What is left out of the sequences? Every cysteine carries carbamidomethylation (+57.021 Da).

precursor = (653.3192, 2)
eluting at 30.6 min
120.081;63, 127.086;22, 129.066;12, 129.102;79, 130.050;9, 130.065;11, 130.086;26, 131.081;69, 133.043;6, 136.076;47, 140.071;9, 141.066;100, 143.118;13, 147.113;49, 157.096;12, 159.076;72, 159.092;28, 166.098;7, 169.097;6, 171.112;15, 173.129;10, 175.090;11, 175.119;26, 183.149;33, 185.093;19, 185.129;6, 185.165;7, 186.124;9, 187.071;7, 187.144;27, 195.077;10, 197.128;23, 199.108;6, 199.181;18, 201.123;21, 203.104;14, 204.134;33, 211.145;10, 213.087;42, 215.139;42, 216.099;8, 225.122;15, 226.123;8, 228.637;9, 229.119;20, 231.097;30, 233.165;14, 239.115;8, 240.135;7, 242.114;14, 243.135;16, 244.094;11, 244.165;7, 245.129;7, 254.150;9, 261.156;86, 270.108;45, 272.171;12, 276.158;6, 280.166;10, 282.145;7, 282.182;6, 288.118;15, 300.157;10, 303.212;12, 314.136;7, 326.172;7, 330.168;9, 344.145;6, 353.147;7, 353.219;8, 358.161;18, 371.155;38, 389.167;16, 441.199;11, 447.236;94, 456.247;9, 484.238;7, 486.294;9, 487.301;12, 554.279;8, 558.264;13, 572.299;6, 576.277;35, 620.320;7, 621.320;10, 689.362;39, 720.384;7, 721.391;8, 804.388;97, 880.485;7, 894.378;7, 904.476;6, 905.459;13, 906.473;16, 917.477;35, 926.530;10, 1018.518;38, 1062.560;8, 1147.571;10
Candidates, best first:
#1 GTETIDLEWGGK 99%
Elemental formula: C57H88N14O21; Calculated monoisotopic mass: 1304.6248 Da; Matched intensity: 64%; Bond coverage: 10 of 11
Assignments:
- 147.113: y1
- 204.134: y2
- 261.156: y3
- 447.236: y4
- 576.277: y5
- 689.362: y6
- 804.388: y7
- 917.477: y8
- 1018.518: y9
- 1147.571: y10
- 159.076: b2
- 288.118: b3
- 389.167: b4
- 129.102: y1-18
- 130.086: y1-17
- 186.124: y2-18
- 558.264: y5-18
- 141.066: b2-18
- 270.108: b3-18
- 371.155: b4-18
- 484.238: b5-18
- 131.081: a2
- 187.144: int. TI-28
- 197.128: int. TI-18
- 201.123: int. ID-28
- 203.104: int. TE-28
- 213.087: int. TE-18
- 215.139: int. TI
- 225.122: int. LE-18
- 229.119: int. ID
- 231.097: int. TE
- 243.135: int. LE
- 330.168: int. TID
- 358.161: int. DLE
- 159.092: imm. W

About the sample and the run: The digestion used trypsin. Spectra from Q Exactive HF, fragmentation method HCD.